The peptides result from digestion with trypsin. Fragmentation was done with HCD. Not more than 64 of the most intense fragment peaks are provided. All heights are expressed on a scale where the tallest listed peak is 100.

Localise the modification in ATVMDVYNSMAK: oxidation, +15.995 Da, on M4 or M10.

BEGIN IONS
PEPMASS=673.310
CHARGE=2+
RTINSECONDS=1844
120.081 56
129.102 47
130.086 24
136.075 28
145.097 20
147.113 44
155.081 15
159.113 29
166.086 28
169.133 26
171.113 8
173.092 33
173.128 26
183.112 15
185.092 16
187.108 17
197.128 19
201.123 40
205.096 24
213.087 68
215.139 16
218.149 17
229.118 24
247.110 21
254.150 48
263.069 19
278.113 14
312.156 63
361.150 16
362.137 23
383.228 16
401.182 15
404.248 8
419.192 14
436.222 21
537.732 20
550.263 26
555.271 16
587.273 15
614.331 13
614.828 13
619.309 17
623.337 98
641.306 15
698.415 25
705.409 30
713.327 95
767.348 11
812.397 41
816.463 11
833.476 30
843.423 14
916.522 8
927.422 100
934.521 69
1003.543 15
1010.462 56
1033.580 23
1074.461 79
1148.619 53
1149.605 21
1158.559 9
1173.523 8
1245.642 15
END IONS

M4 accounts for y6+ at 713.327, y7+ at 812.397 and y8+ at 927.422, which M10 cannot do. The site of modification is M4; the peptide is ATVM[Oxidation]DVYNSMAK.

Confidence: 99%
Fragment assignments:
m/z 129.102: y1-H2O+
m/z 130.086: y1-NH3+
m/z 136.075: imm Y
m/z 145.097: a2+
m/z 147.113: y1+
m/z 155.081: b2-H2O+
m/z 173.092: b2+
m/z 201.123: y2-NH3+
m/z 218.149: y2+
m/z 254.150: b3-H2O+
m/z 362.137: internal VM[Oxidation]D
m/z 401.182: b4-H2O+
m/z 419.192: b4+
m/z 436.222: y4+
m/z 537.732: y9++
m/z 550.263: y5+
m/z 555.271: y10-CH4SO++
m/z 587.273: y10++
m/z 641.306: parent-CH4SO++
m/z 713.327: y6+
m/z 812.397: y7+
m/z 927.422: y8+
m/z 1010.462: y9-CH4SO+
m/z 1074.461: y9+
m/z 1173.523: y10+